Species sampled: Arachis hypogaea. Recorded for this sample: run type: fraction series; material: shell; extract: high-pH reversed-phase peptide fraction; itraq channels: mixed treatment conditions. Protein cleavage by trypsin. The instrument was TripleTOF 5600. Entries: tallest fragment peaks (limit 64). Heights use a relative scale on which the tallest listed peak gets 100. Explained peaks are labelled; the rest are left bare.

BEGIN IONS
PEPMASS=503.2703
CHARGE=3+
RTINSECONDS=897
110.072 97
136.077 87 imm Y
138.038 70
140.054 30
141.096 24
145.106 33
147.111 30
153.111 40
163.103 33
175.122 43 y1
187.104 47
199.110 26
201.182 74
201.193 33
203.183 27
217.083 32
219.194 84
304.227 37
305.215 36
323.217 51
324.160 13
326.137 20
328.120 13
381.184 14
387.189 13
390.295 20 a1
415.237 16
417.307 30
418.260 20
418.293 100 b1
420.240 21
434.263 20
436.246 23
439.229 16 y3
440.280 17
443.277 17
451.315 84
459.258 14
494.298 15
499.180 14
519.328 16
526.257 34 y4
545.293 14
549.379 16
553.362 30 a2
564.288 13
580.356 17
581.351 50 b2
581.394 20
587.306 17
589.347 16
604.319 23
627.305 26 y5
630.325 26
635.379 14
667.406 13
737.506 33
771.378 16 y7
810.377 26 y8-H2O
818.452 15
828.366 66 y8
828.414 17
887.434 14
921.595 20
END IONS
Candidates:
1) [+304.2054]-LYVGGSTSYTR (secure)
Elemental formula: C60[13C]7H106N17[15N]O21
Mass error: -6.3 ppm
Bond coverage: 8 of 10
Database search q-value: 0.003
Residues whose order the peaks leave open: G5-S6, Y9-T10